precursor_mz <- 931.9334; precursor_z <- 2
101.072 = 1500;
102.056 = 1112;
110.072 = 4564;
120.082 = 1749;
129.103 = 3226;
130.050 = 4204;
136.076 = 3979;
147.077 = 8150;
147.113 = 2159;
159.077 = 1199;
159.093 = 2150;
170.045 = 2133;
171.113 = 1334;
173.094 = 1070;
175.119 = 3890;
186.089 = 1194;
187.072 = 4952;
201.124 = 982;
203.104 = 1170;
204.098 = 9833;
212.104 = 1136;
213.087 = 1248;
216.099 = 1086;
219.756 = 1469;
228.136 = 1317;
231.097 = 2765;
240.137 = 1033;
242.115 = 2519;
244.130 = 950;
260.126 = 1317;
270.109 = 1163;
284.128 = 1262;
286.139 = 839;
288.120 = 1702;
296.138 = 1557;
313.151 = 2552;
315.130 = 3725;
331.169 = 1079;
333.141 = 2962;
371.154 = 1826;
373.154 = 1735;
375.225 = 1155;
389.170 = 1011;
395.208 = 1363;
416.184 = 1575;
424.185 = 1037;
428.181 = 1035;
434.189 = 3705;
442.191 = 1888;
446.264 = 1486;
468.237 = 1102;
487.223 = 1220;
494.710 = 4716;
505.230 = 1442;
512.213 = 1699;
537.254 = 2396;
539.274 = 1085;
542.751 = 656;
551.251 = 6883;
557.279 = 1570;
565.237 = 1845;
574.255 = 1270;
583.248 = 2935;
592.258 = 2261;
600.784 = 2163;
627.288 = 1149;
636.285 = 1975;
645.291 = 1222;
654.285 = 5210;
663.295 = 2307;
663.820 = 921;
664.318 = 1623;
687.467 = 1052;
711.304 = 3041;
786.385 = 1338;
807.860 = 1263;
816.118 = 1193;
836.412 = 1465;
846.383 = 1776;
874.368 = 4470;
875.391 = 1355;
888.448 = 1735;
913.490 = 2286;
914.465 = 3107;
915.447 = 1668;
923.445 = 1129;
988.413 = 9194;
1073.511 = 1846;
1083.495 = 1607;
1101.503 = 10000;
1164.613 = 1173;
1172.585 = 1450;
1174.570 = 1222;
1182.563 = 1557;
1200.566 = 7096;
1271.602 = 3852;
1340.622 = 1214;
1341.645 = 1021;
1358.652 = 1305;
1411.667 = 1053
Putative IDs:
1. TGHTDAAGYNLVASATEGQ [confident, 99%]
Modifications: none; Molecular formula: C77H119N23O31; Mass error: +4.3 ppm; Intensity explained: 64%; Backbone bonds with an ion: 16 of 18; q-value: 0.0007
Fragment matches:
* 1101.503 = b_11
* 204.098 = y_2
* 988.413 = b_10
* 147.077 = y_1
* 1200.566 = b_12
* 551.251 = b_11 2+
* 654.285 = b_7
* 187.072 = y_2-NH3
* 494.710 = b_10 2+
* 110.072 = immonium H
* 874.368 = b_9
* 130.050 = y_1-NH3
* 136.076 = immonium Y
* 1271.602 = b_13
* 315.130 = y_3-H2O
* 434.189 = y_4
* 711.304 = b_8
* 333.141 = y_3
* 583.248 = b_6
* 231.097 = internal TE
* 242.115 = internal SAT-H2O
* 663.295 = y_7
* 592.258 = y_6
* 600.784 = b_12 2+
* 565.237 = b_6-H2O
* 288.120 = internal TDA
* 512.213 = b_5
* 1083.495 = b_11-H2O
* 296.138 = b_3
* 1182.563 = b_12-H2O
* 101.072 = immonium Q
* 505.230 = y_5
* 171.113 = internal VA
* 228.136 = internal NL
* 260.126 = internal SAT
* 213.087 = internal TE-H2O
* 645.291 = y_7-H2O
* 1340.622 = b_14-H2O
* 159.077 = b_2
* 186.089 = y_2-H2O
* 203.104 = internal TE-CO
* 270.109 = internal TDA-H2O
* 102.056 = immonium E
* 173.094 = internal AT
* 1411.667 = b_15-H2O
* 389.170 = internal SATE

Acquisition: Peptides were produced with trypsin as the protease. Spectra were acquired on Q Exactive.